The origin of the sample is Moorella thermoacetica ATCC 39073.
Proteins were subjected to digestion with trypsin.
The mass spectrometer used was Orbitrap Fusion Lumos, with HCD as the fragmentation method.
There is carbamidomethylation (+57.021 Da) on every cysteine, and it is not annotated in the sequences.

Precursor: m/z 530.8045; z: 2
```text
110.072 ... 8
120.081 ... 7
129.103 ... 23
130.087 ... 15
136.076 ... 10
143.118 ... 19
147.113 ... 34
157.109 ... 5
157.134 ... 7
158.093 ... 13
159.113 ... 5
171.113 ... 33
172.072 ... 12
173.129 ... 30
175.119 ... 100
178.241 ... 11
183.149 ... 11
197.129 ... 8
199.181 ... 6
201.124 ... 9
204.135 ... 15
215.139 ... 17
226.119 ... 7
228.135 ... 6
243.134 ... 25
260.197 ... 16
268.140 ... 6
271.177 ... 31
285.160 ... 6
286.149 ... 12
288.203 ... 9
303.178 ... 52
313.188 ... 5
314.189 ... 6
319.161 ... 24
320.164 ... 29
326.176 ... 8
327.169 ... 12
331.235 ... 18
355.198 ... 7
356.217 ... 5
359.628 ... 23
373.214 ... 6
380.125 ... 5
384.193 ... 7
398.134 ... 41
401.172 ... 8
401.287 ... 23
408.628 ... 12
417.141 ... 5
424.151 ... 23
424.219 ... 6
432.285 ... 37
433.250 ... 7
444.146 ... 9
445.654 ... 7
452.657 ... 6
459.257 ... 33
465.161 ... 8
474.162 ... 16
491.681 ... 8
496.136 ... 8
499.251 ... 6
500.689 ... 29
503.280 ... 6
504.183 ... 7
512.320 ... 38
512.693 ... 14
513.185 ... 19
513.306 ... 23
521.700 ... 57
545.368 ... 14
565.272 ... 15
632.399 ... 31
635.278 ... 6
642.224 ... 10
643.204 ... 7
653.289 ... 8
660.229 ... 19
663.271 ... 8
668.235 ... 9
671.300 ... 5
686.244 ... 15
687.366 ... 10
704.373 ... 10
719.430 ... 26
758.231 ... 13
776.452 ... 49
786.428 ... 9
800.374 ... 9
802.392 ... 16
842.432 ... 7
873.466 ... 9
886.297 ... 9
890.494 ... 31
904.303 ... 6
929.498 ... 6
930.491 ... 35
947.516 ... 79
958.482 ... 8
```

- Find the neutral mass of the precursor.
  1059.594 Da. Working: subtract the proton mass 1.00728 from the m/z, then multiply by 2.

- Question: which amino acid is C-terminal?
  Lysine, symbol K.

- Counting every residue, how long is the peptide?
  Residue count: 11.

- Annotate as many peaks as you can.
  147.113 y1 | 260.197 y2 | 331.235 y3 | 432.285 y4 | 545.368 y5 | 632.399 y6 | 719.430 y7 | 776.452 y8 | 890.494 y9 | 947.516 y10 | 171.113 b2 | 129.103 y1-H2O | 130.087 y1-NH3 | 873.466 y9-NH3 | 929.498 y10-H2O | 930.491 y10-NH3 | 143.118 a2

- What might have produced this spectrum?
  LGNGSSITAIK
Confidence: 0.99

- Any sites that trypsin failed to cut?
  None present.

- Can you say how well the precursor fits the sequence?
  Since the calculated m/z is 530.8035, the error works out to +1.9 ppm.

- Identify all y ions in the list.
  y1, y2, y3, y4, y5, y6, y7, y8, y9 and y10.

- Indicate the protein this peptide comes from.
  Acetate kinase (ackA, Q2RJY3), residues 208 to 218 (other genes whose proteins hold it: 1).